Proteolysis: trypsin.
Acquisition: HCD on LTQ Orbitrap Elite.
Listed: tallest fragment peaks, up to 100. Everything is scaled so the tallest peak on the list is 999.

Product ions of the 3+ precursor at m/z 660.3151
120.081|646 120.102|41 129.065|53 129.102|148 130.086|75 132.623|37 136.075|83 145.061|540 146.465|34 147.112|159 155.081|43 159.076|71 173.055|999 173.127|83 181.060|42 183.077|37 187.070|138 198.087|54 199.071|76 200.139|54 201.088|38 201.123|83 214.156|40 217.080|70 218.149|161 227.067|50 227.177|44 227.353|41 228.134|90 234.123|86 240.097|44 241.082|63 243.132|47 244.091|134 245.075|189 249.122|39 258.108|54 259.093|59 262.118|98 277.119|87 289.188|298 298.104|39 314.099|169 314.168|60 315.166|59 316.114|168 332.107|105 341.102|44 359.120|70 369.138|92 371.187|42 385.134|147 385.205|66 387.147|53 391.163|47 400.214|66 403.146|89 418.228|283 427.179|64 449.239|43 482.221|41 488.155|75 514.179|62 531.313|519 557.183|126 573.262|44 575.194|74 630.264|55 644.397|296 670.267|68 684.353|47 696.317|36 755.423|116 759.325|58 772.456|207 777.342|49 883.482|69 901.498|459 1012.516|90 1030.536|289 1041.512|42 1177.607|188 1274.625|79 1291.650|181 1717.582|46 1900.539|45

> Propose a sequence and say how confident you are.
(+43.01)-EADESLNFEEQILEAAK
Confidence in the match: very likely

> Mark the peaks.
y1 (147.112), y2 (218.149), y3 (289.188), y4 (418.228), y5 (531.313), y6 (644.397), y7 (772.456), y8 (901.498), y9 (1030.536), y10 (1177.607), y11 (1291.650), b1 (173.055), b2 (244.091), b3 (359.120), b5 (575.194), y1-H2O (129.102), y1-NH3 (130.086), y2-H2O (200.139), y2-NH3 (201.123), y4-H2O (400.214), y7-NH3 (755.423), y8-H2O (883.482), y11-NH3 (1274.625), b5-H2O (557.183), b6-H2O (670.267), a1 (145.061), AD-CO internal (159.076), EA-H2O internal (183.077), AD internal (187.070), ES-H2O internal (199.071), EA internal (201.088), ES internal (217.080), DE-H2O internal (227.067), IL internal (227.177), LN internal (228.134), NF-CO internal (234.123), EQ-H2O internal (240.097), EE-H2O internal (241.082), LE internal (243.132), DE internal (245.075), FE-CO internal (249.122), EQ internal (258.108), EE internal (259.093), NF internal (262.118), FE internal (277.119), ADE-H2O internal (298.104), DES-H2O internal (314.099), LEA internal (314.168), SLN internal (315.166), ADE internal (316.114), DES internal (332.107), LEAA internal (385.205), NFE internal (391.163), ADES internal (403.146), imm. F (120.081)

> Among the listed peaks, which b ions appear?
b1, b2, b3 and b5.

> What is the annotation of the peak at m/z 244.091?
The peak at m/z 244.091 belongs to b2, i.e. the first 2 residues (EA), charge 1+.

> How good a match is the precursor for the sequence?
The mass error is +3.4 ppm, as the calculated m/z is 660.3129.

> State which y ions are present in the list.
y1, y2, y3, y4, y5, y6, y7, y8, y9, y10 and y11.